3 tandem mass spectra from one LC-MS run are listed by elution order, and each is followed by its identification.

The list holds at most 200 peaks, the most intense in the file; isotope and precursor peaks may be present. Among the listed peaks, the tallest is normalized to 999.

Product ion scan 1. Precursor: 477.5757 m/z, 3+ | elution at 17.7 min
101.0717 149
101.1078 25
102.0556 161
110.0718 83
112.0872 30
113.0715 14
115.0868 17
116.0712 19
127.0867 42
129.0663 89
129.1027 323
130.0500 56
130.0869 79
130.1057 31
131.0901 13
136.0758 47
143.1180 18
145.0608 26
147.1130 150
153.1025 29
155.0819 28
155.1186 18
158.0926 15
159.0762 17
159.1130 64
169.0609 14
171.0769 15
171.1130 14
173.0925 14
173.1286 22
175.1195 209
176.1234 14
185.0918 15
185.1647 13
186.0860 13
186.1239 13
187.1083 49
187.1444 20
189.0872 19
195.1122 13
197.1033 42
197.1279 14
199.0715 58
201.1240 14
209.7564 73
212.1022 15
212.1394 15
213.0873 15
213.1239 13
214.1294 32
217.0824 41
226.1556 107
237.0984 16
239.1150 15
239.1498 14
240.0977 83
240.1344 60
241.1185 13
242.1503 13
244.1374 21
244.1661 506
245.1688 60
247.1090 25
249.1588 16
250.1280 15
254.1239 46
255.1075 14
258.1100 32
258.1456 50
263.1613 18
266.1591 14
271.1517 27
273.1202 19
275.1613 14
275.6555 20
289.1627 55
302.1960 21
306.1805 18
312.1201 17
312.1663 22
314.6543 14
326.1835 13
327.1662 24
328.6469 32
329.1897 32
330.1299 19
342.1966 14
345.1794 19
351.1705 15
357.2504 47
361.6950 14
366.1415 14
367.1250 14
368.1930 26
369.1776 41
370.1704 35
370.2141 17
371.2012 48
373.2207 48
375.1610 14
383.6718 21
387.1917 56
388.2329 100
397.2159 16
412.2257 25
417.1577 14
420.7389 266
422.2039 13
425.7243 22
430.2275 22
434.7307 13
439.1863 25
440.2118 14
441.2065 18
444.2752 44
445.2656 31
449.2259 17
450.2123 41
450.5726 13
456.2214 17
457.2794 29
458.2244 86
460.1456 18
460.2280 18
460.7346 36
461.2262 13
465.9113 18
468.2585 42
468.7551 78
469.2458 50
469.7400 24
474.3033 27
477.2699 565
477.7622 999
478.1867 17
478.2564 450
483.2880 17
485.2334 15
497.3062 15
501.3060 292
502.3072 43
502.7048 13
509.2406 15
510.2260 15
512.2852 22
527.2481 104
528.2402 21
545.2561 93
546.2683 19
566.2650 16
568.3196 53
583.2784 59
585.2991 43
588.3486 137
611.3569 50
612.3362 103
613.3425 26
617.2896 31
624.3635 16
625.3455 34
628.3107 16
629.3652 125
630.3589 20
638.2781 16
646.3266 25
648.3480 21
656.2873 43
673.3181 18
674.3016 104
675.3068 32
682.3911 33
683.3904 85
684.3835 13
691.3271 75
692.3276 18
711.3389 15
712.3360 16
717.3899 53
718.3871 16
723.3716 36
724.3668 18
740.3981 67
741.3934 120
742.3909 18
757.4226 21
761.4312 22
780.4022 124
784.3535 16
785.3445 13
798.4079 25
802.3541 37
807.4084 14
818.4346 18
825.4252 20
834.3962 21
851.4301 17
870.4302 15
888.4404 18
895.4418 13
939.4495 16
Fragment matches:
m/z 244.1661: y2
m/z 129.1027: y1-H2O
m/z 501.3060: y5
m/z 102.0556: immonium E
m/z 147.1130: y1
m/z 101.0717: immonium Q
m/z 629.3652: y6
m/z 226.1556: y2-H2O
m/z 674.3016: b6
m/z 527.2481: b5-H2O
m/z 612.3362: y6-NH3
m/z 545.2561: b5
m/z 458.2244: b4
m/z 130.0869: y1-NH3
m/z 740.3981: y7-NH3
m/z 245.1688: y2+i
m/z 240.1344: b2-H2O
m/z 387.1917: b3
m/z 258.1456: b2
m/z 611.3569: y6-H2O
m/z 357.2504: y3
m/z 444.2752: y4
m/z 656.2873: b6-H2O
m/z 502.3072: y5+i
m/z 369.1776: b3-H2O
m/z 802.3541: b7
m/z 214.1294: y4-NH3^2
m/z 328.6469: b6-H2O^2
m/z 675.3068: b6+i
m/z 130.1057: y1-H2O+i
m/z 613.3425: y6-NH3+i
m/z 101.1078: a1
m/z 430.2275: a4
m/z 528.2402: b5-NH3
m/z 757.4226: y7
m/z 273.1202: QGS internal
m/z 330.1299: EEA internal
m/z 441.2065: b4-NH3
m/z 306.1805: y6-H2O^2
m/z 370.2141: y7-H2O^2
m/z 312.1201: EEA-H2O internal
m/z 483.2880: y5-H2O
m/z 784.3535: b7-H2O
m/z 185.0918: b3-H2O^2
m/z 255.1075: QGS-H2O internal
m/z 440.2118: b4-H2O
m/z 434.7307: y8-H2O^2
m/z 131.0901: y1-NH3+i
m/z 785.3445: b7-NH3
m/z 241.1185: b2-NH3
m/z 242.1503: y5-H2O^2
Putative peptide: KEEASEQQGSLPK (confidence 0.99)

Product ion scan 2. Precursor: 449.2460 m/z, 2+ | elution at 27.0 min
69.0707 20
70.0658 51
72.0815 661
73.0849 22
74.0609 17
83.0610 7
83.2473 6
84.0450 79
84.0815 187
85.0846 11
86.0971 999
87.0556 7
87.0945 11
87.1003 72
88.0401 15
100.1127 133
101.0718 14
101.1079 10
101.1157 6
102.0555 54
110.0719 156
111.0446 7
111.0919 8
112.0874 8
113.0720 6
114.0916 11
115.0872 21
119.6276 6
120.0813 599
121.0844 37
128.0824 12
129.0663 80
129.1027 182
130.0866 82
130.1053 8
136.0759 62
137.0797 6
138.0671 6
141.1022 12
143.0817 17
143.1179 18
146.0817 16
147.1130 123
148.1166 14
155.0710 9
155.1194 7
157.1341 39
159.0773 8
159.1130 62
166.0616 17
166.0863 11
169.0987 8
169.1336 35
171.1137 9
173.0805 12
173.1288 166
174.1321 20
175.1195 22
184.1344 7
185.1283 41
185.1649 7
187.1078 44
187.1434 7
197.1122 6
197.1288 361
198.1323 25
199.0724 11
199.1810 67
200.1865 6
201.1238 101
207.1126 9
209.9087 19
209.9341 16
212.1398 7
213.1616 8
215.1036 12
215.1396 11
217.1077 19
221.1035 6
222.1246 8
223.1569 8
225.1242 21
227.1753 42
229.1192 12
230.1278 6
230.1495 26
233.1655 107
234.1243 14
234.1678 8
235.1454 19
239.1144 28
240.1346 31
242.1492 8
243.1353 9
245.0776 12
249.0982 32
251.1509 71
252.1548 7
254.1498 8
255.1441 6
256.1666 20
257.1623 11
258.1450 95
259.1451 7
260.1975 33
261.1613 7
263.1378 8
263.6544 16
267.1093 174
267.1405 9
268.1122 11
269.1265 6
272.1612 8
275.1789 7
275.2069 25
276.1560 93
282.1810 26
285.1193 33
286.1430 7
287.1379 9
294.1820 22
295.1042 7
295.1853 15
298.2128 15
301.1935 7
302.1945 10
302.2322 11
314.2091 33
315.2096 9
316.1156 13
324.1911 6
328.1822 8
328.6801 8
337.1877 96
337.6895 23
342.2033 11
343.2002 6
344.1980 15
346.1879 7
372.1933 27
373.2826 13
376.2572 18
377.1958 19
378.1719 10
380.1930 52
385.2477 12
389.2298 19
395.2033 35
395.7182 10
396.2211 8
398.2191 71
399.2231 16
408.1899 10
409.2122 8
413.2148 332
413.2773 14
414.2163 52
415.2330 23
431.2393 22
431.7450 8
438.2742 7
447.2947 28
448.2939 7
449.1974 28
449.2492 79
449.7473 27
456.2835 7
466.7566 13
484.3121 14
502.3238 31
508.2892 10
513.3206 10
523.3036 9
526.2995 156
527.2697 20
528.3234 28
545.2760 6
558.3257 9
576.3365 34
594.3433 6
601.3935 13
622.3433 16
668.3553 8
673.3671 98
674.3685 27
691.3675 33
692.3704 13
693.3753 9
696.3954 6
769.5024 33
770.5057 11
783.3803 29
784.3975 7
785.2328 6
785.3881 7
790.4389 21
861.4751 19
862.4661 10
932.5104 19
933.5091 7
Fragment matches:
m/z 86.0971: immonium L/I
m/z 120.0813: immonium F
m/z 197.1288: a2
m/z 413.2148: y3
m/z 84.0815: immonium K-NH3
m/z 129.1027: y1-H2O
m/z 267.1093: HE internal
m/z 526.2995: y4
m/z 110.0719: immonium H
m/z 147.1130: y1
m/z 233.1655: IF-CO internal
m/z 673.3671: y5
m/z 337.1877: y5^2
m/z 258.1450: y2-H2O
m/z 276.1560: y2
m/z 130.0866: y1-NH3
m/z 84.0450: a1
m/z 449.2492: p^2
m/z 87.1003: immonium L/I+i
m/z 398.2191: FIH internal
m/z 251.1509: IH internal
m/z 102.0555: immonium E
m/z 380.1930: IHE internal
m/z 414.2163: y3+i
m/z 121.0844: immonium F+i
m/z 395.2033: y3-H2O
m/z 249.0982: HE-H2O internal
m/z 239.1144: HE-CO internal
m/z 674.3685: y5+i
m/z 372.1933: b3
m/z 449.7473: p^2+i
m/z 198.1323: a2+i
m/z 337.6895: y5^2+i
m/z 225.1242: b2
m/z 399.2231: FIH internal+i
m/z 263.6544: y4^2
m/z 344.1980: a3
m/z 101.0718: immonium Q
m/z 148.1166: y1+i
m/z 85.0846: immonium K-NH3+i
m/z 268.1122: HE internal+i
m/z 101.1079: immonium K
m/z 508.2892: y4-H2O
m/z 207.1126: b2-H2O
m/z 223.1569: IH-CO internal
m/z 328.1822: y5-H2O^2
m/z 234.1678: IF-CO internal+i
m/z 130.1053: y1-H2O+i
m/z 261.1613: IF internal
m/z 252.1548: IH internal+i
Putative peptide: [Gln->pyro-Glu]-QIFIHEK (confidence 0.95)
Likely also present: VSLLAAVDEATKK (3+), giving b2 187.1078, y2 275.2069, y3 376.2572, b4 413.2773, y4 447.2947, b5 484.3121, y5 576.3365, y6 691.3675, y8 861.4751, y9 932.5104

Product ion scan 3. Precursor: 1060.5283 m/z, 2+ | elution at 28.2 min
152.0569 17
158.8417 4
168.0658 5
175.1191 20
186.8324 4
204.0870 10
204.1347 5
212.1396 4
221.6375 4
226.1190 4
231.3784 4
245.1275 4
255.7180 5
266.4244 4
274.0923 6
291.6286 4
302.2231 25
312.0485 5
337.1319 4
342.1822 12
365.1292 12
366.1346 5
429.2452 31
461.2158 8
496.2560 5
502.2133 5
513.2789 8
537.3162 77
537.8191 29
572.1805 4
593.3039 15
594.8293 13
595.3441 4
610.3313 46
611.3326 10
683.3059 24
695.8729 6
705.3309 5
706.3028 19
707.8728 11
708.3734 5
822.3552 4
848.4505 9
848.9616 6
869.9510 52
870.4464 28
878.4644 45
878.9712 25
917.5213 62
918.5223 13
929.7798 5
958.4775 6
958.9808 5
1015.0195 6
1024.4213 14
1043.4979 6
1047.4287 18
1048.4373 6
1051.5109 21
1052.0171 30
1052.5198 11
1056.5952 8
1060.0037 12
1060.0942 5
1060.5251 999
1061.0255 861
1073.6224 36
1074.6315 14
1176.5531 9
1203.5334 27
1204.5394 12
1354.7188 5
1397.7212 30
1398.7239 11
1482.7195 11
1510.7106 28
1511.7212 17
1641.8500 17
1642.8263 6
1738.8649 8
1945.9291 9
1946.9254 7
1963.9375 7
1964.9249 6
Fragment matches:
m/z 1060.5251: p^2
m/z 1061.0255: p^2+i
m/z 537.3162: y10^2
m/z 917.5213: y9
m/z 869.9510: y16-NH3^2
m/z 610.3313: y6
m/z 878.4644: y16^2
m/z 1073.6224: y10
m/z 1052.0171: p-NH3^2
m/z 1397.7212: y13-NH3
m/z 537.8191: y10^2+i
m/z 1510.7106: b13
m/z 870.4464: y16-NH3^2+i
m/z 1203.5334: b10
m/z 878.9712: y16^2+i
m/z 683.3059: PPFPED internal
m/z 1051.5109: p-H2O^2
m/z 175.1191: y1
m/z 706.3028: b6
m/z 1047.4287: b9
m/z 1511.7212: b13+i
m/z 1641.8500: y15-NH3
m/z 593.3039: y6-NH3
m/z 1074.6315: y10+i
m/z 594.8293: y11^2
m/z 918.5223: y9+i
m/z 342.1822: PPF internal
m/z 365.1292: b3
m/z 1204.5394: b10+i
m/z 1482.7195: a13
m/z 707.8728: y13^2
m/z 1398.7239: y13-NH3+i
m/z 1052.5198: p-NH3^2+i
m/z 611.3326: y6+i
m/z 1945.9291: b18
m/z 1056.5952: y10-NH3
m/z 513.2789: y5
m/z 1946.9254: b18+i
m/z 958.4775: y17^2
m/z 1048.4373: b9+i
m/z 958.9808: y17^2+i
m/z 496.2560: y5-NH3
m/z 708.3734: y13^2+i
m/z 502.2133: C[Carbamidomethyl]PPF internal
m/z 366.1346: b3+i
m/z 337.1319: a3
m/z 245.1275: y2-NH3
Putative peptide: FGC[Carbamidomethyl]PPFPEDRPPLPPPGSR (confidence 0.99)

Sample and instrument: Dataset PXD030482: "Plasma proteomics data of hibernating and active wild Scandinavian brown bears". The sample was obtained from Ursus arctos arctos. Conditions of this sample: material: blood plasma (EDTA); extract: 50K MWCO filter permeate. Digestion was done with trypsin. Acquisition: HCD on Q Exactive HF.